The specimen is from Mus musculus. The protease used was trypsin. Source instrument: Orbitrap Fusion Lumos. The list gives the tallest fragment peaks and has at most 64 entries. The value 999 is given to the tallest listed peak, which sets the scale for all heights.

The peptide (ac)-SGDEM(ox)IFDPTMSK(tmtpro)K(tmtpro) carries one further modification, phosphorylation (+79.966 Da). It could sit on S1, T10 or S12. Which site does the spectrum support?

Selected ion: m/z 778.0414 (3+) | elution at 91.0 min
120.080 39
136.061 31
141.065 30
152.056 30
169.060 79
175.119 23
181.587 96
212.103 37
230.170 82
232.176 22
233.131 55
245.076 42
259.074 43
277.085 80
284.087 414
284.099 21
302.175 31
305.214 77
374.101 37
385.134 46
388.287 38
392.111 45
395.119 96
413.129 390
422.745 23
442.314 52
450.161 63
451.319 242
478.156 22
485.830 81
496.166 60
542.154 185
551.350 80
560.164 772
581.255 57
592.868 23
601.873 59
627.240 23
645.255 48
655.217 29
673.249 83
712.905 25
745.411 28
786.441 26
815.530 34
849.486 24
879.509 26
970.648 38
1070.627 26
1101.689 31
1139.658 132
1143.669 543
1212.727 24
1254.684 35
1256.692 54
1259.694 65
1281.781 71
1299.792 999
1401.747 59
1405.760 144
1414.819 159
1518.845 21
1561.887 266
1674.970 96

Ion evidence (y6 at 1299.792, y7 at 1414.819 and y8 at 1561.887) fits S1, not T10. Ion evidence (y6 at 1299.792, y7 at 1414.819 and y8 at 1561.887) fits S1, not S12. S1 is the modified position, so the peptide reads (ac)-S(ph)GDEM(ox)IFDPTMSK(tmtpro)K(tmtpro).

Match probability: 99%
Fragment annotation:
120.080 immonium F
169.060 b2-H3PO4
245.076 int DE
259.074 int EM(ox)-H2O
277.085 int EM(ox)
284.087 b3-H3PO4
305.214 intact tag
374.101 int DEM(ox)-H2O
392.111 int DEM(ox)
413.129 b4-H3PO4
442.314 y2²⁺
451.319 y1
485.830 y3²⁺
551.350 y4²⁺
560.164 b5-H3PO4
592.868 y5-H2O²⁺
601.873 y5²⁺
673.249 b6-H3PO4
849.486 int PTMSK(tmtpro)
970.648 y3
1101.689 y4
1281.781 y6-H2O
1299.792 y6
1414.819 y7
1561.887 y8
1674.970 y9